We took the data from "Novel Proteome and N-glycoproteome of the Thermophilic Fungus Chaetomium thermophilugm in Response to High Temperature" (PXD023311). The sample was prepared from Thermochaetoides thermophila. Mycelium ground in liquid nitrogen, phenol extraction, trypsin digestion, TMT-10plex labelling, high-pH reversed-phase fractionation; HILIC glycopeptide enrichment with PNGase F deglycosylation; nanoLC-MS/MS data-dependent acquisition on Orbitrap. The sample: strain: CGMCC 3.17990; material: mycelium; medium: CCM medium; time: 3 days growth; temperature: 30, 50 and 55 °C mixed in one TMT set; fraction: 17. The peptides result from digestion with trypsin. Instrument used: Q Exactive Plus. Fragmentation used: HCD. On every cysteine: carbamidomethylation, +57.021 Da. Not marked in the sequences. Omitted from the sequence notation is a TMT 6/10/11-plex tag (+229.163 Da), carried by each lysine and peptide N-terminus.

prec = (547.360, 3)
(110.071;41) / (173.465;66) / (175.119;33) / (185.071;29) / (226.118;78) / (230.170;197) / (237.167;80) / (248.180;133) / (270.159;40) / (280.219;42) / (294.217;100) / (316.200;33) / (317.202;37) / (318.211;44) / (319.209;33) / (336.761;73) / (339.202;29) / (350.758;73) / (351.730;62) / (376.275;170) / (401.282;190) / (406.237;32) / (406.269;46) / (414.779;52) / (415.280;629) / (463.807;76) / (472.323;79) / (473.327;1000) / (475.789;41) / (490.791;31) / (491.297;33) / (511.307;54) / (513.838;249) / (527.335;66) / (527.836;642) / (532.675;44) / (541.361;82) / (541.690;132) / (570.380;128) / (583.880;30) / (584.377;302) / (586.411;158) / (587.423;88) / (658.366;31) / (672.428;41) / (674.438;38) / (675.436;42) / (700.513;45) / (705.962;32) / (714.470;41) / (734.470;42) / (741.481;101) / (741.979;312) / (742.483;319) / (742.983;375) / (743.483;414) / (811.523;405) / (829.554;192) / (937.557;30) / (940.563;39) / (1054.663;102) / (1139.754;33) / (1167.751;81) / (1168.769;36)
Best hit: KIEPQLPK (secure, 99%)
PTMs: only the fixed ones
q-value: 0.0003
Source protein: Translin-like protein (CTHT_0047790, G0SAU2)
Marked peaks: int(PQ) = 226.118; whole tag = 230.170; y2++ = 237.167; b1++ = 294.217; int(PQL) = 339.202; b2++ = 350.758; y1 = 376.275; y5++ = 406.269; b3++ = 415.280; b4++ = 463.807; y2 = 473.327; b5++ = 527.836; parent-H2O+++ = 541.361; parent-NH3+++ = 541.690; b6++ = 584.377; y3 = 586.411; b1 = 587.423; b2 = 700.513; y4 = 714.470; y5 = 811.523; b3 = 829.554; y6 = 940.563; b5 = 1054.663; a6 = 1139.754; b6 = 1167.751